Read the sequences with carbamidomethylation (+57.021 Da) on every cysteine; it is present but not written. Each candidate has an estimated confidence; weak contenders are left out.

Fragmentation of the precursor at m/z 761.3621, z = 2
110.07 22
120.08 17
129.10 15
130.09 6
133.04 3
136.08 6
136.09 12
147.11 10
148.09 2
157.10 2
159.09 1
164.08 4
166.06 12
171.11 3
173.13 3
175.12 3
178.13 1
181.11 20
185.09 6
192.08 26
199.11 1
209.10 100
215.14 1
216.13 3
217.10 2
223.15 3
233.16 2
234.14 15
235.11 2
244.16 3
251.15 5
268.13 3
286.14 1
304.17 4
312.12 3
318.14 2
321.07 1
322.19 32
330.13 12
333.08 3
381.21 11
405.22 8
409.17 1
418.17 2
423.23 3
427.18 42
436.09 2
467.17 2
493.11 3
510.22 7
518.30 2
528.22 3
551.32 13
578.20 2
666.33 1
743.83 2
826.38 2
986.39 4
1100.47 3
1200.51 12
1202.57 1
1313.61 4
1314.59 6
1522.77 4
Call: AHLTICCDGIFSK (high, 99%)
Mods: only the fixed ones | Elemental formula: C65H104N18O20S2 | Mass error: -1.3 ppm | Share of listed intensity explained: 62% | Cleavages seen: 9 of 12 | From protein: Squalene monooxygenase (DASC09_031670, A0AAV5QMT2) | Order taken from the database: A1-H2, C7-D8, G9-I10
Matched peaks:
* 110.07 = imm(H)
* 120.08 = imm(F)
* 129.10 = y1-H2O
* 130.09 = y1-NH3
* 133.04 = imm(C(cam))
* 147.11 = y1
* 171.11 = GI internal
* 181.11 = a2
* 209.10 = b2
* 215.14 = LT internal
* 216.13 = y2-H2O
* 217.10 = FS-H2O internal
* 223.15 = HL-CO internal
* 234.14 = y2
* 235.11 = FS internal
* 251.15 = HL internal
* 286.14 = DGI internal
* 304.17 = b3-H2O
* 321.07 = CC internal
* 322.19 = b3
* 333.08 = CDG internal
* 381.21 = y3
* 405.22 = b4-H2O
* 423.23 = b4
* 493.11 = CCDG internal
* 518.30 = b5-H2O
* 551.32 = y5
* 826.38 = y7
* 986.39 = y8
* 1313.61 = y11

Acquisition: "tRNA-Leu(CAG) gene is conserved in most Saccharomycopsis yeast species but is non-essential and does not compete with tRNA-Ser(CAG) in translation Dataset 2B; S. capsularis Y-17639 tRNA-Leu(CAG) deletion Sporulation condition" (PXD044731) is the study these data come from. Sample organism: Saccharomycopsis capsularis. Experimental condition: strain: NRRL Y-17639; genotype: tRNA-Leu(CAG) deletion; material: cells; treatment: sporulation condition; medium: YM agar; time: 24 days at 25 °C. Protease used: trypsin. Measured on Q Exactive. Peaks come from MaxQuant's processed lists, in which most multiply charged fragments are given as 1+.